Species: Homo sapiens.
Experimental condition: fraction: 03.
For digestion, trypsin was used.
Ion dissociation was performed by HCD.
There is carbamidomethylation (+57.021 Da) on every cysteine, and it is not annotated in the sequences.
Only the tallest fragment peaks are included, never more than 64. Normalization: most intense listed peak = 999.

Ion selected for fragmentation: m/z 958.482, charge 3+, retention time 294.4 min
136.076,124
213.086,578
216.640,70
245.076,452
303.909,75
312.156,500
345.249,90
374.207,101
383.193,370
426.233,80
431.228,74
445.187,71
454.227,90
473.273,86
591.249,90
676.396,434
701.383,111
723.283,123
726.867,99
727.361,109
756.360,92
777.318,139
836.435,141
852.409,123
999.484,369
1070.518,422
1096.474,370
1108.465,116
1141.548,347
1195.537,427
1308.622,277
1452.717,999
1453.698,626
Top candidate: N(deam)EVTYDPYLVLIPDVAAYCPAYVVK
Probability: 99%
PTMs: deamidation on N1; Formula: C135H201N27O40S; Calculated mass: 2872.4245 Da; Share of listed intensity explained: 69%; Taxon: Homo sapiens; Residues the ladder does not order: N1-E2, V3-T4, Y5-D6, P7-L9, P13-V15, P20-Y22, V23-K25
Fragment annotation: y13 = 1452.717 | internal DP = 213.086 | b2 = 245.076 | y6 = 676.396 | b10 = 1195.537 | y9 = 1070.518 | b9 = 1096.474 | y8 = 999.484 | y10 = 1141.548 | b11 = 1308.622 | y7 = 836.435 | Y immonium = 136.076 | b6 = 723.283 | internal PYL = 374.207 | y13^2 = 726.867 | y3 = 345.249 | internal PDVAA = 454.227 | internal PYLV = 473.273 | internal PAYV = 431.228 | b4 = 445.187